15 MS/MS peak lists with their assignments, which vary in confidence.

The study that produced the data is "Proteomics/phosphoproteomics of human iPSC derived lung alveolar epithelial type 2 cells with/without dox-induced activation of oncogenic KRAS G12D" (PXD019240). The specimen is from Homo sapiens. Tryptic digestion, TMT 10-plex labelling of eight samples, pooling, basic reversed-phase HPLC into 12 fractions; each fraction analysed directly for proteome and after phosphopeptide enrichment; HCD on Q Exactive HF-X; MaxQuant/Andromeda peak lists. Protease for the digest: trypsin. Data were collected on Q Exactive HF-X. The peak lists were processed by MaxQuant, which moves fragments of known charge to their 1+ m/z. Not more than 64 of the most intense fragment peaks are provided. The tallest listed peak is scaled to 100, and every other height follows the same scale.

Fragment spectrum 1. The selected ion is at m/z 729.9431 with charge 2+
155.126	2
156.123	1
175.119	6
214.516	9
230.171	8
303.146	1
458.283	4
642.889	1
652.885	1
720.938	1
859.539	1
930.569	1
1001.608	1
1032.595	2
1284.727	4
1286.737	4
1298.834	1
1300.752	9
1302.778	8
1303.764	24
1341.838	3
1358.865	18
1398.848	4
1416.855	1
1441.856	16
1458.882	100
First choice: (tmt)-K(succ)AAGAGAAK(tmt)R
How sure: uncertain
Annotated peaks: y1 175.119 | y7 859.539 | y8 930.569 | y9 1001.608 | b1 458.283 | b9^2 642.889 | p-H2O^2 720.938 | p 1458.882 | whole tag 230.171

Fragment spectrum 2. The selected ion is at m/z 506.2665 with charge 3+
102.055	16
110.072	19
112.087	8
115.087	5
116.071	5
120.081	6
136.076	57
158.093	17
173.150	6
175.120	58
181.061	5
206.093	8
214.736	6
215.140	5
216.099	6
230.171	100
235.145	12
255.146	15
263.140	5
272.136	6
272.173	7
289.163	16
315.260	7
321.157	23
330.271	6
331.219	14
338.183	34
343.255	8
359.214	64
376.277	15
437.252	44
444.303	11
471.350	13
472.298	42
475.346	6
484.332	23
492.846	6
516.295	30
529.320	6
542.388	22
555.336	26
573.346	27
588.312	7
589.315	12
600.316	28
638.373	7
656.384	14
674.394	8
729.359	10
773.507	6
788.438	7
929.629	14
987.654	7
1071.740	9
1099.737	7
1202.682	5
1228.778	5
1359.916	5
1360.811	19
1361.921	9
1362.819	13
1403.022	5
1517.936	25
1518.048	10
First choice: (tmt)-ELTTNEYVYR
How sure: secure
Annotated peaks: y1 175.120 | y2 338.183 | y3 437.252 | y4 600.316 | y5 729.359 | b1 359.214 | b2 472.298 | b3 573.346 | b4 674.394 | b5 788.438 | y1-NH3 158.093 | y2-NH3 321.157 | b3-H2O 555.336 | b4-H2O 656.384 | a1 331.219 | a2 444.303 | int. LT 215.140 | int. TN 216.099 | int. YV-CO 235.145 | int. YV 263.140 | imm(E) 102.055 | imm(R-NH3) 112.087 | imm(Y) 136.076 | whole tag 230.171

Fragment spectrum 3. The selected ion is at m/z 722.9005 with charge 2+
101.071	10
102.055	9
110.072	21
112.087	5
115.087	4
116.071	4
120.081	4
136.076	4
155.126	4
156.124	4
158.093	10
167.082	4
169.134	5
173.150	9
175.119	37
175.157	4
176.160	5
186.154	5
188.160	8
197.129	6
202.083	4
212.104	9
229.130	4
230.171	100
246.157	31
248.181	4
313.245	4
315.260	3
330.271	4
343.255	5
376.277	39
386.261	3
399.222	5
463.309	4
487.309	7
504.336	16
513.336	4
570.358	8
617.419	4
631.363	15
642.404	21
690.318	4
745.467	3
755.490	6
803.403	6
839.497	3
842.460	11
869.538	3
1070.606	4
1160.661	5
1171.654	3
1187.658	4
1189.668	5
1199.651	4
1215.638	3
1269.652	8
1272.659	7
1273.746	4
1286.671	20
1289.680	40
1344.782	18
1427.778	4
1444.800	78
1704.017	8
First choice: (tmt)-ALK(succ)LNSNEAR
How sure: probable
Annotated peaks: y1 175.119 | y2 246.157 | y6 690.318 | y7 803.403 | b3 642.404 | b4 755.490 | b5 869.538 | b7 1070.606 | b8 1199.651 | y1-NH3 158.093 | y2-NH3 229.130 | a8 1171.654 | p 1444.800 | imm(E) 102.055 | imm(R-NH3) 112.087 | whole tag 230.171

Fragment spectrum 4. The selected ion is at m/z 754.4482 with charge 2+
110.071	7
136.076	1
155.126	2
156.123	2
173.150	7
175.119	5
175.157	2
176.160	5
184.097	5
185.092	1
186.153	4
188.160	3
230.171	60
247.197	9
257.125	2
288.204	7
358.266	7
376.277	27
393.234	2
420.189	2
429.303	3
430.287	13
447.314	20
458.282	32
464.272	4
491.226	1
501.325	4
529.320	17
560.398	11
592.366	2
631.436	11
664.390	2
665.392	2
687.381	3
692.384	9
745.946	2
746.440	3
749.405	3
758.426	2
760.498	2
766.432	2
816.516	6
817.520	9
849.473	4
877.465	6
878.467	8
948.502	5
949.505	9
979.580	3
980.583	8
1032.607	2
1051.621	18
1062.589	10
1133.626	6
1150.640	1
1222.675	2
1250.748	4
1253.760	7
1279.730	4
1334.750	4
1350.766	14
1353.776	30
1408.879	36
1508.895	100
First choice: (tmt)-K(succ)AYGQALAK(tmt)
How sure: probable
Annotated peaks: y1 376.277 | y2 447.314 | y3 560.398 | y4 631.436 | y6 816.516 | y7 979.580 | b1 458.282 | b2 529.320 | b3 692.384 | b4 749.405 | b5 877.465 | b6 948.502 | y1-H2O 358.266 | y2-H2O 429.303 | a1 430.287 | a2 501.325 | a3 664.390 | a5 849.473 | int. GQA 257.125 | int. AYGQ 420.189 | imm(Y) 136.076 | whole tag 230.171

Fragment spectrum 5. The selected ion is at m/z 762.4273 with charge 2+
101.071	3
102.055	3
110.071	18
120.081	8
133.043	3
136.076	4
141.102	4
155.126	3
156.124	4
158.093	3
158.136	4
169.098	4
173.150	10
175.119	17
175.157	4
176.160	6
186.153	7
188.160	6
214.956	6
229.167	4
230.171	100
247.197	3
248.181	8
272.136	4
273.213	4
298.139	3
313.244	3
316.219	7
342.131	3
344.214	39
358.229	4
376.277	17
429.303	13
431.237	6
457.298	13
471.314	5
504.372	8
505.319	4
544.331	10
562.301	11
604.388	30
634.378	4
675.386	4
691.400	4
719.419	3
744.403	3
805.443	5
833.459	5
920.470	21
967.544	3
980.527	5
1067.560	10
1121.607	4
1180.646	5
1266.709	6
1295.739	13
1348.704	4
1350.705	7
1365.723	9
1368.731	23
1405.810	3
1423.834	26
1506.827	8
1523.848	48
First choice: (tmt)-NISFNDK(succ)K(tmt)
How sure: probable
Annotated peaks: y1 376.277 | y2 604.388 | y3 719.419 | y4 833.459 | y5 980.527 | y6 1067.560 | y7 1180.646 | b1 344.214 | b2 457.298 | b3 544.331 | b4 691.400 | b5 805.443 | b6 920.470 | a1 316.219 | a2 429.303 | p 1523.848 | imm(F) 120.081 | whole tag 230.171

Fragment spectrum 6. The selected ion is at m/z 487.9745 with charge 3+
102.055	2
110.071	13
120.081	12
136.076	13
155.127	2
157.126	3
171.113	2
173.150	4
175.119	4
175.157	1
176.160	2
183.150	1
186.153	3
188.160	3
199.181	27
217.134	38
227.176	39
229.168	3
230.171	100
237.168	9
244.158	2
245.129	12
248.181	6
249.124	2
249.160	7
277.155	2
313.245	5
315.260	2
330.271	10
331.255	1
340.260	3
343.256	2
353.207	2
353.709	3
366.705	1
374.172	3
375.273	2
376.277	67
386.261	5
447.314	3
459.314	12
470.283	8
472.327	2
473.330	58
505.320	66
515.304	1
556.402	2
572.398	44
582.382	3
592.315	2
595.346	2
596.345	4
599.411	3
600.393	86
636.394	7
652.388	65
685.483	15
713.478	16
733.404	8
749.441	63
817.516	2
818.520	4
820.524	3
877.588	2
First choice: K(tmt)EILPFEK(tmt)
How sure: favoured
Competing matches: (tmt)-KEILPFEK(tmt), outside chance
The site of the modification is ambiguous.
Annotated peaks for the first candidate: y1 376.277 | y2 505.320 | y3 652.388 | y4 749.441 | b2^2 244.158 | b3 600.393 | b4 713.478 | b2-NH3 470.283 | b3-H2O 582.382 | a1 330.271 | a2 459.314 | a3 572.398 | a4 685.483 | int. IL-CO 199.181 | int. PF-CO 217.134 | int. IL 227.176 | int. PF 245.129 | int. PFE 374.172 | imm(E) 102.055 | imm(F) 120.081 | whole tag 230.171

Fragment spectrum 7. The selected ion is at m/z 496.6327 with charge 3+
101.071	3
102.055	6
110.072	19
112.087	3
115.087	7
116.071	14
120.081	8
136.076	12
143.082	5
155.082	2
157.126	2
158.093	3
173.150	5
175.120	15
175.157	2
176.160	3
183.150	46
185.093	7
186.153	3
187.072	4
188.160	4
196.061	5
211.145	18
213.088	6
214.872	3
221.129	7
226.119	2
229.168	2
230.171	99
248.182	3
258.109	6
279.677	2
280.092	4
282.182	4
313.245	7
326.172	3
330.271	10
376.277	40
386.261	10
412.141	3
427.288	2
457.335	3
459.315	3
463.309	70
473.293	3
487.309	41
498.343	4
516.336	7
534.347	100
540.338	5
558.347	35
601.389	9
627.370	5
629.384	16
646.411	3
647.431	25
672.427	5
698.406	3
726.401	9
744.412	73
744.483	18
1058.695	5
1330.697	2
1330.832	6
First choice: K(tmt)EAADPLASK(tmt)
How sure: secure
Annotated peaks: y1 376.277 | y2 463.309 | y3 534.347 | y4 647.431 | y5 744.483 | b2 487.309 | b3 558.347 | b3^2 279.677 | b4 629.384 | b5 744.412 | y3-H2O 516.336 | b3-H2O 540.338 | b5-H2O 726.401 | a1 330.271 | a2 459.315 | a4 601.389 | int. AA-CO 115.087 | int. AA 143.082 | int. PL-CO 183.150 | int. DP-CO 185.093 | int. AD 187.072 | int. PL 211.145 | int. DP 213.088 | int. AAD 258.109 | int. PLA 282.182 | int. DPL 326.172 | imm(E) 102.055 | whole tag 230.171

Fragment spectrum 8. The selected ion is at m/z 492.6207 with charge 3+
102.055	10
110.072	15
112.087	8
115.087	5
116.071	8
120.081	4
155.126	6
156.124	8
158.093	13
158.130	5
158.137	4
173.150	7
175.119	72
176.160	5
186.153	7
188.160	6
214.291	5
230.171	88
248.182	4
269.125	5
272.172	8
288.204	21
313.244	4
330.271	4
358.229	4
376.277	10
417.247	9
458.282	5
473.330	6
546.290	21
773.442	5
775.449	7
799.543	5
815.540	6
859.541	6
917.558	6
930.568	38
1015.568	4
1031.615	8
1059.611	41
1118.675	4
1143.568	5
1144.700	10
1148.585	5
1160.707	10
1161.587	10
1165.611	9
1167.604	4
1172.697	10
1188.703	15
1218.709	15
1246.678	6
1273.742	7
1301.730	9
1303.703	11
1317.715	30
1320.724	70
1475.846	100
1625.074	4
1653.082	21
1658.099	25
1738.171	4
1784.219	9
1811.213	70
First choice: (tmt)-K(succ)K(tmt)DELER
How sure: probable
Annotated peaks: y1 175.119 | y3 417.247 | y4 546.290 | b1 458.282 | b2 815.540 | b3 930.568 | b4 1059.611 | b5 1172.697 | b6 1301.730 | y1-NH3 158.093 | a4 1031.615 | a5 1144.700 | a6 1273.742 | p 1475.846 | imm(E) 102.055 | imm(R-NH3) 112.087 | whole tag 230.171

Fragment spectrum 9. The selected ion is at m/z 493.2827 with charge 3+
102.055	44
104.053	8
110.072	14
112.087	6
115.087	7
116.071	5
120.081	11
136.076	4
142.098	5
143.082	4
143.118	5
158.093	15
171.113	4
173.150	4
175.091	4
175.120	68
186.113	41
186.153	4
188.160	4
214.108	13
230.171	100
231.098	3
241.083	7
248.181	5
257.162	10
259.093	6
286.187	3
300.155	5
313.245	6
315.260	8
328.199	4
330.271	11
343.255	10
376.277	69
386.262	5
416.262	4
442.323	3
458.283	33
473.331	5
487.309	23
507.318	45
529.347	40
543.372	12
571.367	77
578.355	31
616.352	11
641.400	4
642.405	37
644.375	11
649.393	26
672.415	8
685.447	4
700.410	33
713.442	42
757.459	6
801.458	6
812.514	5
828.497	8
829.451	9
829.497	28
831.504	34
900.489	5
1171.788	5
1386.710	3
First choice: (tmt)-LK(succ)EEAAMK(tmt)
How sure: probable
Annotated peaks: y1 376.277 | y2 507.318 | y3 578.355 | y4 649.393 | b1 343.255 | b2 571.367 | b2^2 286.187 | b3 700.410 | b4 829.451 | b5 900.489 | a1 315.260 | a2 543.372 | a3 672.415 | a4 801.458 | imm(E) 102.055 | imm(M) 104.053 | whole tag 230.171

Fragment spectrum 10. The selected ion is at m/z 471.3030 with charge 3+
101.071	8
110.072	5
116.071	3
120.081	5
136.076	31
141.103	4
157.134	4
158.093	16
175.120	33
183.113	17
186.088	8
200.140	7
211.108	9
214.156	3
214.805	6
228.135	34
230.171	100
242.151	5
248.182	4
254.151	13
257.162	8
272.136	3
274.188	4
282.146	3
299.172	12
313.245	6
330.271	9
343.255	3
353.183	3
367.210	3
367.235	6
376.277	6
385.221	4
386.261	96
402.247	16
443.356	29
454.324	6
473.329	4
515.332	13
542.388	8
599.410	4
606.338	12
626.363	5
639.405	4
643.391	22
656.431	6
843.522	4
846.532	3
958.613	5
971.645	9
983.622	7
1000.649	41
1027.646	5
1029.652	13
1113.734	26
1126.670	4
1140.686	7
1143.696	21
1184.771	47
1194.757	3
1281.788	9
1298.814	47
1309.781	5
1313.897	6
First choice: INALK(tmt)QLQVR
How sure: secure
Annotated peaks: y1 175.120 | y2 274.188 | y3 402.247 | y4 515.332 | y5 643.391 | y6 1000.649 | y7 1113.734 | y8 1184.771 | y9 1298.814 | b2 228.135 | b3 299.172 | y1-NH3 158.093 | y2-NH3 257.162 | y3-NH3 385.221 | y5-NH3 626.363 | y6-NH3 983.622 | y9-NH3 1281.788 | b2-NH3 211.108 | b3-NH3 282.146 | a2 200.140 | int. NA 186.088 | int. QL-CO 214.156 | int. QL 242.151 | int. ALK(tmt) 542.388 | int. LK(tmt)Q 599.410 | int. NALK(tmt) 656.431 | imm(Q) 101.071 | whole tag 230.171

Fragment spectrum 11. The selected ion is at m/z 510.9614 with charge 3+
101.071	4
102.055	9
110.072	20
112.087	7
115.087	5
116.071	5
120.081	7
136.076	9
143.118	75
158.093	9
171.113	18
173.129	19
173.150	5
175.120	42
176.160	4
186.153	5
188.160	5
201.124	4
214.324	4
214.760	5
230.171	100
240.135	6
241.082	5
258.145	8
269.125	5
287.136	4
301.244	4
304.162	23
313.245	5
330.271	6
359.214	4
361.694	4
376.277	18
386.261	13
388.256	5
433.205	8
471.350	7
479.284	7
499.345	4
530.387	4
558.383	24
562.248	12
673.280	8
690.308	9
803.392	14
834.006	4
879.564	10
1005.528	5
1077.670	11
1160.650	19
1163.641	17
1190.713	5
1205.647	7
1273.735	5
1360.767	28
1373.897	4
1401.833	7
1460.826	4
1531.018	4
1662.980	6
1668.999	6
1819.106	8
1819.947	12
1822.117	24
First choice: GISIK(tmt)LQEEER
How sure: secure
Annotated peaks: y1 175.120 | y2 304.162 | y3 433.205 | y4 562.248 | y5 690.308 | y6 803.392 | y7 1160.650 | y8 1273.735 | y9 1360.767 | b2 171.113 | b3 258.145 | y1-NH3 158.093 | y2-NH3 287.136 | y5-NH3 673.280 | b3-H2O 240.135 | a2 143.118 | int. SIK(tmt) 558.383 | imm(Q) 101.071 | imm(E) 102.055 | imm(R-NH3) 112.087 | whole tag 230.171

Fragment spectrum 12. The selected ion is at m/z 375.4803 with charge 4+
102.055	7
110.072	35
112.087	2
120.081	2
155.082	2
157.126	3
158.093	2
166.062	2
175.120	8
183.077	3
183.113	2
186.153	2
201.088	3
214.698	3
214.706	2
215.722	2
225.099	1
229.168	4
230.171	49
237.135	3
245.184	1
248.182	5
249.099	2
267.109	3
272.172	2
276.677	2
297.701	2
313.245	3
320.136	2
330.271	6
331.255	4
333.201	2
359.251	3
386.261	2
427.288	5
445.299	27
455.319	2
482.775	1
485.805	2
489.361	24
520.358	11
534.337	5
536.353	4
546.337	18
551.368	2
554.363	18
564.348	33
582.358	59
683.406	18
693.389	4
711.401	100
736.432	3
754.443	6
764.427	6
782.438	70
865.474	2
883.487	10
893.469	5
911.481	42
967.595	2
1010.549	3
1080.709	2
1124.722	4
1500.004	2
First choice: K(tmt)SHEAEVLK(tmt)
How sure: probable
Annotated peaks: y2 489.361 | y2^2 245.184 | b2 445.299 | b3 582.358 | b4 711.401 | b5 782.438 | b6 911.481 | b7 1010.549 | y1-NH3 359.251 | b2-H2O 427.288 | b3-H2O 564.348 | b4-H2O 693.389 | b5-H2O 764.427 | b6-H2O 893.469 | a1 330.271 | a3 554.363 | a4 683.406 | a5 754.443 | a6 883.487 | int. EA-H2O 183.077 | int. EA 201.088 | int. SH 225.099 | int. HE-H2O 249.099 | int. HE 267.109 | imm(E) 102.055 | imm(H) 110.072 | whole tag 230.171

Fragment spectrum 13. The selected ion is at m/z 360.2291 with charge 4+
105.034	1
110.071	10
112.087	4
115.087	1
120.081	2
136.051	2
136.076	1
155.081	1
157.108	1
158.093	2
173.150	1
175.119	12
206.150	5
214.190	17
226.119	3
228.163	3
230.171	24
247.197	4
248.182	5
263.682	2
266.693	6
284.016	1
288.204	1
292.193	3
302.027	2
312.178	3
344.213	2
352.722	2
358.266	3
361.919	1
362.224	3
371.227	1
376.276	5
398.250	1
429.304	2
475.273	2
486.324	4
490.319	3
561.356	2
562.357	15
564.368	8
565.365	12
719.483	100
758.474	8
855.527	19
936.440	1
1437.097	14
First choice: (tmt)-KAGPPPEK(tmt)R
How sure: probable
Annotated peaks: y1 175.119 | y2^2 266.693 | y4 758.474 | y5 855.527 | b1 358.266 | b2 429.304 | b3 486.324 | b4^2 292.193 | y1-H2O 157.108 | y1-NH3 158.093 | y4-NH3^2 371.227 | b2-H2O^2 206.150 | b4-H2O 565.365 | int. AGP 226.119 | imm(R-NH3) 112.087 | whole tag 230.171

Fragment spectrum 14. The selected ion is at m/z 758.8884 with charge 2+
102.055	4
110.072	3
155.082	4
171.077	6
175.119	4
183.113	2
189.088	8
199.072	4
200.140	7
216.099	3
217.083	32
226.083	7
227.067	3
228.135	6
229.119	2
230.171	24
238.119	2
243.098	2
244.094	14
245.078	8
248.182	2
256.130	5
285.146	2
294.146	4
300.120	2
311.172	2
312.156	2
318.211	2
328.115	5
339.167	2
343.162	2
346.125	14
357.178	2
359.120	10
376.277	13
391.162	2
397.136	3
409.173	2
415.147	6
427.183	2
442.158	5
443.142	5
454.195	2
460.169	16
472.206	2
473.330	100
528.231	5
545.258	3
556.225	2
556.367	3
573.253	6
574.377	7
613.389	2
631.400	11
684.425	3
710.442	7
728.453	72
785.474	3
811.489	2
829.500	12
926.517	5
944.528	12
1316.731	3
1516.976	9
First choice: TDENIDTPGTPK(tmt)
How sure: secure
Annotated peaks: y1 376.277 | y2 473.330 | y3 574.377 | y4 631.400 | y5 728.453 | y6 829.500 | y7 944.528 | b2 217.083 | b3 346.125 | b4 460.169 | b5 573.253 | y3-H2O 556.367 | y4-H2O 613.389 | y5-H2O 710.442 | y6-H2O 811.489 | y7-H2O 926.517 | b2-H2O 199.072 | b3-H2O 328.115 | b4-H2O 442.158 | b4-NH3 443.142 | b5-NH3 556.225 | a2 189.088 | a5 545.258 | int. PG 155.082 | int. NI-CO 200.140 | int. EN-CO 216.099 | int. EN-H2O 226.083 | int. DE-H2O 227.067 | int. NI 228.135 | int. ID 229.119 | int. TPG-H2O 238.119 | int. EN 244.094 | int. DE 245.078 | int. TPG 256.130 | int. ENI-H2O 339.167 | int. NID 343.162 | int. ENI 357.178 | int. DEN 359.120 | int. DENI 472.206 | imm(E) 102.055 | whole tag 230.171

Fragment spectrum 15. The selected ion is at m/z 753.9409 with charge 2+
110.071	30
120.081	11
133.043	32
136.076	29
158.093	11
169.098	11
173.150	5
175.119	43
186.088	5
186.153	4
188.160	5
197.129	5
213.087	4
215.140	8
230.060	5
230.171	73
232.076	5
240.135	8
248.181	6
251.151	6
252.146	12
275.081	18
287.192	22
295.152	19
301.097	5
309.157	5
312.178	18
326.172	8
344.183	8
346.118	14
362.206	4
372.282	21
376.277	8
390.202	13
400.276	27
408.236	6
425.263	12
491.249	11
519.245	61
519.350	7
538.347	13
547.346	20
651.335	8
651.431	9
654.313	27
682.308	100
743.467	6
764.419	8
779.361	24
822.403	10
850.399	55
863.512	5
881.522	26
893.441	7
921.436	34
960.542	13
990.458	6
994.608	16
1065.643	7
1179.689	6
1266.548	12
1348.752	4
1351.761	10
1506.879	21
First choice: (tmt)-GIFPVLC(cam)K(tmt)D
How sure: favoured
Annotated peaks: y3 651.335 | y4 764.419 | y6 960.542 | b1 287.192 | b2 400.276 | b3 547.346 | b5 743.467 | a2 372.282 | a3 519.350 | p 1506.879 | imm(F) 120.081 | imm(C(cam)) 133.043 | whole tag 230.171